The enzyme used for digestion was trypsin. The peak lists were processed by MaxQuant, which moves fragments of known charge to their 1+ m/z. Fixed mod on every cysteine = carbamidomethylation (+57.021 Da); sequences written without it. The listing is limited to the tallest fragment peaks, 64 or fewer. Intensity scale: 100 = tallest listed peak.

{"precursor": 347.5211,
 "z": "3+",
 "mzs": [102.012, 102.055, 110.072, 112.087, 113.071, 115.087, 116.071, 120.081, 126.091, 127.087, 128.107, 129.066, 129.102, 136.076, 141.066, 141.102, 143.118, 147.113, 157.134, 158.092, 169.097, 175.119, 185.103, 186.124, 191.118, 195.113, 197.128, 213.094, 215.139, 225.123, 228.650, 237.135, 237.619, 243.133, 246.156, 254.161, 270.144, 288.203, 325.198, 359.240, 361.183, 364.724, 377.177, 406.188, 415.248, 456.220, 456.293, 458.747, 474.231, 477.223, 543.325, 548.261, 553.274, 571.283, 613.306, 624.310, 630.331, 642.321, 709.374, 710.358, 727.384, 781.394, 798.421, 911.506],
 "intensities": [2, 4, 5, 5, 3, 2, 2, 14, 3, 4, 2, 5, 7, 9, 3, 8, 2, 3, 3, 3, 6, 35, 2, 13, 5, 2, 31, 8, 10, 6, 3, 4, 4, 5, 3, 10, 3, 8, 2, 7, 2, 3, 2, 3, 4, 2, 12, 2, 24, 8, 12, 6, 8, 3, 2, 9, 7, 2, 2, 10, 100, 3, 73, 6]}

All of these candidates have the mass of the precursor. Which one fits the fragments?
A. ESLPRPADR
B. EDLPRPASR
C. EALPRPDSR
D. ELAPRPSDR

D fits best. b and y ions matched to peaks: 3 for A, 2 for B, 7 for C and 9 for D.

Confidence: 0.99
Explained peaks: a1 (102.055), imm. R-NH3 (112.087), AP-CO internal (141.102), y1-NH3 (158.092), AP internal (169.097), y1 (175.119), a2 (215.139), b2-H2O (225.123), y4²⁺ (237.619), b2 (243.133), PR internal (254.161), APR internal (325.198), y3 (377.177), y4-H2O (456.220), y4 (474.231), PRPSD internal (553.274), y5-NH3 (613.306), y5 (630.331), y6-H2O (709.374), y6-NH3 (710.358), y6 (727.384), y7-NH3 (781.394), y7 (798.421), y8 (911.506)